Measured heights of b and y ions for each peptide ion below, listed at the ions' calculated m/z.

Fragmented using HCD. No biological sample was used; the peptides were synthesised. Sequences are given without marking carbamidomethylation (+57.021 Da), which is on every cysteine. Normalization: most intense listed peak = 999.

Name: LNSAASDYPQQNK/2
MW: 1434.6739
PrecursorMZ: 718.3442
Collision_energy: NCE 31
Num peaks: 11
147.1128 104 y1+
228.1343 429 b2+
261.1557 134 y2+
315.1663 209 b3+
614.3256 999 y5+
777.3890 396 y6+
892.4159 258 y7+
979.4479 603 y8+
1050.4851 510 y9+
1121.5222 240 y10+
1208.5542 368 y11+

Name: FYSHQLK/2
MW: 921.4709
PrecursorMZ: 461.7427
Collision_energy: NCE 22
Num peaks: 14
147.1128 74 y1+
260.1969 32 y2+
306.6768 77 y5++
311.1390 221 b2+
332.1479 2 b5++
388.2085 159 y6++
388.2554 49 y3+
398.1711 39 b3+
525.3143 111 y4+
535.2300 18 b4+
612.3464 999 y5+
663.2885 44 b5+
775.4097 189 y6+
776.3726 107 b6+

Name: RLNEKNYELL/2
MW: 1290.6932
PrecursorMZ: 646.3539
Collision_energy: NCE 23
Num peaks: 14
132.1019 20 y1+
245.1860 119 y2+
270.1924 22 b2+
374.2286 24 y3+
384.2354 29 b3+
459.7432 35 b7++
513.2780 85 b4+
524.2645 349 b8++
580.8066 999 b9++
641.3729 109 b5+
755.4158 75 b6+
779.4298 28 y6+
918.4792 69 b7+
1047.5217 163 b8+

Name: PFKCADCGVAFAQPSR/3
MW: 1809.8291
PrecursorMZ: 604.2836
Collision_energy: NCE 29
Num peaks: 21
175.1190 163 y1+
245.1284 44 b2+
353.1876 42 y6++
359.2037 347 y3+
373.2234 44 b3+
388.7061 42 y7++
468.6888 138 b8++
487.2623 244 y4+
518.2230 160 b9++
553.7415 113 b10++
558.2994 531 y5+
705.3679 677 y6+
719.3181 89 b6+
776.4050 999 y7+
783.8612 66 y14++
857.3954 126 y15++
875.4734 77 y8+
932.4948 72 y9+
936.3702 164 b8+
1035.4386 125 b9+
1106.4757 78 b10+

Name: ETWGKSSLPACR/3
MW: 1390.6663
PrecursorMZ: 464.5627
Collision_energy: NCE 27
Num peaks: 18
175.1190 38 y1+
231.0975 28 b2+
252.1234 572 y4++
308.6654 13 y5++
335.1496 47 y2+
406.1867 167 y3+
459.7449 24 y8++
488.2556 62 y9++
503.2395 999 y4+
581.2953 133 y10++
602.2933 20 b5+
616.3235 27 y5+
631.8192 24 y11++
703.3556 19 y6+
776.3574 44 b7+
790.3876 50 y7+
889.4414 20 b8+
975.5040 8 y9+

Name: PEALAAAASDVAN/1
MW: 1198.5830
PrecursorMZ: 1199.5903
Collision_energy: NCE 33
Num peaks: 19
133.0608 10 y1+
204.0979 29 y2+
227.1026 327 b2+
298.1397 999 b3+
303.1663 10 y3+
411.2238 415 b4+
418.1932 5 y4+
482.2609 420 b5+
505.2253 8 y5+
553.2980 543 b6+
576.2624 10 y6+
624.3351 397 b7+
647.2995 11 y7+
695.3723 147 b8+
718.3366 7 y8+
782.4043 35 b9+
897.4312 185 b10+
996.4996 29 b11+
1067.5367 7 b12+

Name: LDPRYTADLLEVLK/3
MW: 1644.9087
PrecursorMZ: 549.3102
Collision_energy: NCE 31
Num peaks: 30
147.1128 36 y1+
229.1183 130 b2+
260.1969 45 y2+
301.1996 7 y5++
357.7416 5 y6++
359.2653 32 y3+
373.6952 8 b6++
409.2138 13 b7++
415.2551 1 y7++
466.7273 7 b8++
482.2722 1 b4+
488.3079 62 y4+
523.2693 6 b9++
579.8113 20 b10++
601.3920 92 y5+
644.3326 1 b11++
645.3355 3 b5+
660.8797 5 y11++
709.4061 999 y12++
714.4760 47 y6+
746.3832 6 b6+
766.9196 27 y13++
817.4203 45 b7+
829.5029 51 y7+
900.5400 16 y8+
932.4472 32 b8+
1001.5878 2 y9+
1045.5312 15 b9+
1158.6154 33 b10+
1164.6511 4 y10+

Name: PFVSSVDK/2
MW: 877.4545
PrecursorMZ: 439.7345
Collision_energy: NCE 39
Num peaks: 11
147.1128 444 y1+
245.1284 711 b2+
262.1397 999 y2+
344.1969 105 b3+
361.2082 272 y3+
431.2289 36 b4+
448.2402 290 y4+
518.2609 39 b5+
535.2722 573 y5+
634.3406 385 y6+
781.4091 276 y7+

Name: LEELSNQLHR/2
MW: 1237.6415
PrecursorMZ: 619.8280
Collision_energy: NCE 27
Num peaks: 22
175.1190 310 y1+
243.1339 856 b2+
312.1779 368 y2+
334.1854 7 y5++
372.1765 625 b3+
377.7014 38 y6++
425.2619 177 y3+
434.2434 148 y7++
485.2606 119 b4+
498.7647 650 y8++
553.3205 130 y4+
563.2860 393 y9++
572.2926 35 b5+
667.3634 301 y5+
686.3356 12 b6+
754.3954 999 y6+
814.3941 75 b7+
867.4796 512 y7+
927.4782 57 b8+
996.5221 794 y8+
1064.5371 141 b9+
1125.5647 97 y9+

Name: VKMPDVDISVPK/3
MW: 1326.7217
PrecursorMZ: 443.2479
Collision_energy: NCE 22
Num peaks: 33
147.1128 28 y1+
215.6366 15 y4++
228.1707 162 b2+
244.1656 612 y2+
272.1787 165 y5++
286.1490 171 b5++
329.6921 72 y6++
335.6833 101 b6++
343.2340 125 y3+
359.2112 98 b3+
379.2263 67 y7++
393.1967 321 b7++
430.2660 999 y4+
436.7398 10 y8++
449.7388 52 b8++
456.2639 9 b4+
485.2662 113 y9++
493.2548 20 b9++
542.7890 6 b10++
543.3501 475 y5+
550.7864 210 y10++
571.2908 507 b5+
591.3154 3 b11++
614.8339 301 y11++
658.3770 724 y6+
670.3593 115 b6+
757.4454 63 y7+
785.3862 524 b7+
872.4724 16 y8+
898.4703 18 b8+
969.5251 37 y9+
985.5023 21 b9+
1100.5657 2 y10+

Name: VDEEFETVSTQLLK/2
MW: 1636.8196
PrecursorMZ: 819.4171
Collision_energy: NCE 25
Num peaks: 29
147.1128 176 y1+
215.1026 378 b2+
260.1969 154 y2+
344.1452 340 b3+
373.2809 134 y3+
473.1878 402 b4+
501.3395 105 y4+
509.7926 5 y9++
583.3268 24 y10++
602.3872 199 y5+
620.2562 190 b5+
647.8481 8 y11++
689.4192 999 y6+
712.3694 49 y12++
749.2988 150 b6+
769.8829 7 y13++
788.4876 477 y7+
850.3465 96 b7+
889.5353 861 y8+
949.4149 72 b8+
1018.5779 839 y9+
1036.4469 16 b9+
1165.6464 659 y10+
1265.5532 12 b11+
1294.6890 197 y11+
1378.6372 22 b12+
1423.7314 76 y12+
1491.7213 10 b13+
1538.7584 46 y13+

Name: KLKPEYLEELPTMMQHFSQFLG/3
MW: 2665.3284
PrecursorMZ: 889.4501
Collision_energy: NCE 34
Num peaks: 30
189.1234 999 y2+
234.1707 74 b4++
242.1863 373 b2+
336.1918 136 y3+
370.2813 491 b3+
380.2236 30 b6++
436.7657 87 b7++
464.2504 17 y4+
467.3340 36 b4+
501.2870 204 b8++
565.8082 623 b9++
596.3766 114 b5+
622.3503 334 b10++
670.8766 36 b11++
712.3285 38 y12++
721.4005 42 b12++
786.9207 32 b13++
835.4097 69 y7+
872.5240 193 b7+
916.4703 38 b15++
963.4683 28 y8+
984.9997 65 b16++
1001.5666 147 b8+
1058.5339 79 b17++
1094.5088 45 y9+
1102.0499 115 b18++
1130.6093 334 b9+
1166.0792 243 b19++
1239.6134 186 b20++
1243.6932 267 b10+